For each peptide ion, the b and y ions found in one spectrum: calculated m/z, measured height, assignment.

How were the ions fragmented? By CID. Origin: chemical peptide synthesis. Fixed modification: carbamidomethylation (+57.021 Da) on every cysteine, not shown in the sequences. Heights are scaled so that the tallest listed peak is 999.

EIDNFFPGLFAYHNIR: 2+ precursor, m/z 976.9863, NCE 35
402.246:30 <y3>
539.305:90 <y4>
594.320:70 <y10++>
619.272:60 <b5>
667.854:40 <y11++>
702.368:80 <y5>
741.388:10 <y12++>
766.341:60 <b6>
773.405:120 <y6>
776.367:20 <b13++>
798.410:160 <y13++>
855.923:80 <y14++>
912.465:30 <y15++>
920.415:160 <b8>
1033.499:40 <b9>
1090.579:50 <y9>
1180.567:10 <b10>
1187.632:999 <y10>
1334.700:220 <y11>
1414.668:10 <b12>
1481.769:20 <y12>
1551.727:20 <b13>
1778.854:20 <b15>

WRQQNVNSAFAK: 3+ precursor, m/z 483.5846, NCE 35
218.150:20 <y2>
262.147:10 <y5++>
300.156:40 <b4++>
319.169:30 <y6++>
343.188:50 <b2>
357.178:130 <b5++>
365.218:30 <y3>
368.703:40 <y7++>
406.712:599 <b6++>
425.725:30 <y8++>
436.255:60 <y4>
463.733:110 <b7++>
471.246:30 <b3>
507.249:20 <b8++>
523.287:180 <y5>
553.783:30 <y10++>
599.305:70 <b4>
616.302:20 <b10++>
631.834:80 <y11++>
637.330:999 <y6>
651.821:20 <b11++>
713.348:70 <b5>
736.399:100 <y7>
812.416:20 <b6>
850.442:20 <y8>

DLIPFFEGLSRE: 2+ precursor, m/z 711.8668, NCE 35
229.118:110 <b2>
304.162:10 <y2>
342.202:180 <b3>
391.194:30 <y3>
504.278:10 <y4>
541.269:949 <y9++>
561.299:60 <y5>
597.811:140 <y10++>
638.340:190 <b11++>
690.342:40 <y6>
733.392:20 <b6>
837.410:50 <y7>
862.435:30 <b7>
984.479:10 <y8>
1032.540:30 <b9>
1081.531:999 <y9>
1119.572:20 <b10>
1194.615:20 <y10>
1275.673:20 <b11>

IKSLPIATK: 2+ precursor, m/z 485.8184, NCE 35
242.186:150 <b2>
248.160:10 <y2>
319.198:20 <y3>
329.218:30 <b3>
429.276:170 <y8++>
432.282:10 <y4>
442.302:40 <b4>
529.334:150 <y5>
642.419:90 <y6>
652.439:30 <b6>
723.476:20 <b7>
729.451:999 <y7>
824.524:40 <b8>
857.545:20 <y8>

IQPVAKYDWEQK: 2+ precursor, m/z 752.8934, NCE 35
242.150:30 <b2>
275.171:20 <y2>
509.308:20 <b5>
534.261:20 <y8++>
590.293:70 <y4>
632.322:999 <y10++>
637.403:30 <b6>
679.841:20 <b11++>
696.351:20 <y11++>
705.320:30 <y5>
800.466:10 <b7>
868.384:60 <y6>
915.493:60 <b8>
996.479:40 <y7>
1067.516:70 <y8>
1230.615:40 <b10>
1263.637:370 <y10>
1358.674:10 <b11>

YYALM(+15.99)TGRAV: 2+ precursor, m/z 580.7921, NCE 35
189.123:20 <y2>
325.668:20 <y6++>
327.134:330 <b2>
345.224:50 <y3>
382.210:20 <y7++>
398.171:310 <b3>
402.246:170 <y4>
417.729:80 <y8++>
486.734:160 <b8++>
499.260:80 <y9++>
503.294:380 <y5>
511.255:100 <b4>
522.253:500 <b9++>
650.329:509 <y6>
658.291:130 <b5>
759.338:50 <b6>
763.413:350 <y7>
816.360:60 <b7>
834.450:999 <y8>
972.461:140 <b8>
997.514:30 <y9>
1043.498:40 <b9>

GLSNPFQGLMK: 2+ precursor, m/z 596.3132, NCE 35
171.113:20 <b2>
258.145:80 <b3>
278.153:110 <y2>
372.188:90 <b4>
391.237:20 <y3>
410.723:200 <y7++>
448.259:230 <y4>
467.744:140 <y8++>
469.241:20 <b5>
511.260:430 <y9++>
567.802:80 <y10++>
576.317:70 <y5>
616.309:20 <b6>
723.386:80 <y6>
744.367:90 <b7>
801.389:20 <b8>
820.439:999 <y7>
914.473:90 <b9>
934.482:210 <y8>
1021.514:190 <y9>
1045.514:90 <b10>

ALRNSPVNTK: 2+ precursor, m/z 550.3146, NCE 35
185.128:20 <b2>
248.160:280 <y2>
320.182:60 <b6++>
341.230:100 <b3>
362.203:320 <y3>
369.716:40 <b7++>
426.738:100 <b8++>
455.272:140 <b4>
458.254:60 <y8++>
461.272:40 <y4>
477.262:200 <b9++>
514.796:100 <y9++>
542.305:500 <b5>
558.325:140 <y5>
645.357:80 <y6>
738.426:999 <b7>
759.400:160 <y7>
852.469:679 <b8>
915.501:20 <y8>
953.516:340 <b9>

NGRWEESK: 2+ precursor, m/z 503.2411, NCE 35
147.113:30 <y1>
234.145:450 <y2>
328.173:50 <b3>
363.187:70 <y3>
417.709:10 <y6++>
430.188:20 <b7++>
446.220:80 <y7++>
492.230:30 <y4>
514.252:30 <b4>
643.295:230 <b5>
678.309:50 <y5>
772.337:999 <b6>
859.369:200 <b7>

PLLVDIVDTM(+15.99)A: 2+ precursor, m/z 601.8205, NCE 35
211.144:25 <b2>
237.090:89 <y2>
324.228:51 <b3>
338.138:63 <y3>
423.297:89 <b4>
453.165:582 <y4>
538.324:152 <b5>
552.233:999 <y5>
651.408:860 <b6>
665.317:51 <y6>
750.476:835 <b7>
780.344:114 <y7>
865.503:101 <b8>
879.413:38 <y8>
966.551:139 <b9>
992.497:25 <y9>
1113.586:25 <b10>

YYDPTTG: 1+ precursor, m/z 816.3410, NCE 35
278.135:40 <y3>
375.187:849 <y4>
442.161:80 <b3>
490.214:450 <y5>
539.214:30 <b4>
640.261:200 <b5>
653.278:20 <y6>
741.309:999 <b6>